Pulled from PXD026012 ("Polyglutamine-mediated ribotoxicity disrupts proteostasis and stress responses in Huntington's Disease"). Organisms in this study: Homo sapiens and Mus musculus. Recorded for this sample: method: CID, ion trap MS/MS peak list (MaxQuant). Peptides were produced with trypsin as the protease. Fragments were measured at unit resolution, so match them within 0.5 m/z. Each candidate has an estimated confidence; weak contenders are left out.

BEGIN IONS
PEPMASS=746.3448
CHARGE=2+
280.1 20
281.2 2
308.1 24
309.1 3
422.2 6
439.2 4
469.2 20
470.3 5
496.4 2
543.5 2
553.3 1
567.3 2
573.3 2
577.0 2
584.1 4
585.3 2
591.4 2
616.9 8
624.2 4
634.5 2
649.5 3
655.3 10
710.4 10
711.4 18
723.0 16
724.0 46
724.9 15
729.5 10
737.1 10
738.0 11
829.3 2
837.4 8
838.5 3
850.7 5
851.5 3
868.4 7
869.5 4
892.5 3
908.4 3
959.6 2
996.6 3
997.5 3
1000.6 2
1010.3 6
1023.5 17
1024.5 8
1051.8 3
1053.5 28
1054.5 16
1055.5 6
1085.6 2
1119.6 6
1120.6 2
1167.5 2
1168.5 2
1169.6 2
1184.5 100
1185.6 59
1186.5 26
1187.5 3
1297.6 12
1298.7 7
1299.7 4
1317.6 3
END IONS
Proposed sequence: [Carbamidomethyl]-HIMGQNVADYMR (60%) / H[Carbamidomethyl]IMGQNVADYMR (30%)
Positional isomers that this scan does not fully resolve.
Marked peaks under the best match:
280.1: a2
308.1: b2
422.2: b3-NH3
439.2: b3
469.2: y3
470.3: y3+i
624.2: b5
649.5: y11^2
655.3: y5
710.4: a6
837.4: b7
838.5: b7+i
868.4: y7
869.5: y7+i
908.4: b8
996.6: y8
997.5: y8+i
1023.5: b9
1024.5: b9+i
1053.5: y9
1054.5: y9+i
1167.5: y10-NH3
1184.5: y10
1185.6: y10+i
1297.6: y11
1298.7: y11+i
1317.6: b11